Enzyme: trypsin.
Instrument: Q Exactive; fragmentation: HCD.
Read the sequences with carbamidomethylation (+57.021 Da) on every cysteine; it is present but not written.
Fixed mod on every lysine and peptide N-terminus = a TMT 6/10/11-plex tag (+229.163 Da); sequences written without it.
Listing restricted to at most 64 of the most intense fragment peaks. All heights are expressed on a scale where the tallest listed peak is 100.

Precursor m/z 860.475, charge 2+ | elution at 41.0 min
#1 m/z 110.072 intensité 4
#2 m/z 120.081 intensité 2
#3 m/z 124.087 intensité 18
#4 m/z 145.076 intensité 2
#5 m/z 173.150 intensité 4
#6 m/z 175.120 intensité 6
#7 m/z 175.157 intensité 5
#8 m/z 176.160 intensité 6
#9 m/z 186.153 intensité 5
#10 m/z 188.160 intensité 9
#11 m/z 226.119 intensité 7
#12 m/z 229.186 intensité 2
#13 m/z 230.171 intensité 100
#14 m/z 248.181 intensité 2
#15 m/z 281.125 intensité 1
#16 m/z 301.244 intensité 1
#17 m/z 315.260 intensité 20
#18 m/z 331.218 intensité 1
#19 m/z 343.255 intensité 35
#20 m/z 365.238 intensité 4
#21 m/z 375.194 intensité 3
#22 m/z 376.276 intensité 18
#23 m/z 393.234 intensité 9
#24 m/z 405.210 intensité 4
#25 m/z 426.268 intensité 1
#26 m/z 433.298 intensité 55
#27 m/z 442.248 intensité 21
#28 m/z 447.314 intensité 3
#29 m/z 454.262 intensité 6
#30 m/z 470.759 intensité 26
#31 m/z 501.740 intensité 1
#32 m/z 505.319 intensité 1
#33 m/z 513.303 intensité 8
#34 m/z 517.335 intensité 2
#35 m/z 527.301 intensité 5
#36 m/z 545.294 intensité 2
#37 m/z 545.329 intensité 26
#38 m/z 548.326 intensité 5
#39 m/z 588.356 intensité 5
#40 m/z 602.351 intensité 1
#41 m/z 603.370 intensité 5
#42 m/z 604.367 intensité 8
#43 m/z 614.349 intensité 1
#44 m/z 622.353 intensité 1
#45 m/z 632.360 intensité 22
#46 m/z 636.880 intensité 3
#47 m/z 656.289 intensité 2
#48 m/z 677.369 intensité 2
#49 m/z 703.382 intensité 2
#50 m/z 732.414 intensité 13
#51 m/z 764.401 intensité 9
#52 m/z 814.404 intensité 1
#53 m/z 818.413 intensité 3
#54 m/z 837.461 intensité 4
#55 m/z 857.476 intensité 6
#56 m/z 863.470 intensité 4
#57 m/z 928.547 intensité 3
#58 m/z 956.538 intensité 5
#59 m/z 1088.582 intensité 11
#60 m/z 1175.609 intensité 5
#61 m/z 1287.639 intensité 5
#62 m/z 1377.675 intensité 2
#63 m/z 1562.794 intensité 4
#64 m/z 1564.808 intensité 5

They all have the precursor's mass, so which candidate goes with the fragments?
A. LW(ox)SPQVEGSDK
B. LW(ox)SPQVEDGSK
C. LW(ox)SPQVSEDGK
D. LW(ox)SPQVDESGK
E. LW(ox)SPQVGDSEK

Selected: C, LW(ox)SPQVSEDGK. Matched b and y ions per candidate: 11 for A, 11 for B, 15 for C, 13 for D and 12 for E.

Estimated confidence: 0.90
Peak assignments: 230.171 = intact tag | 433.298 = y2 | 343.255 = b1 | 545.329 = b2 | 632.360 = b3 | 315.260 = a1 | 376.276 = y1 | 1088.582 = y8 | 764.401 = y5 | 604.367 = a3 | 226.119 = internal PQ | 857.476 = b5 | 548.326 = y3 | 956.538 = b6 | 1287.639 = b9 | 1175.609 = y9 | 863.470 = y6 | 928.547 = a6 | 517.335 = a2 | 677.369 = y4 | 1377.675 = y10 | 656.289 = internal PQVSED | 614.349 = b3-18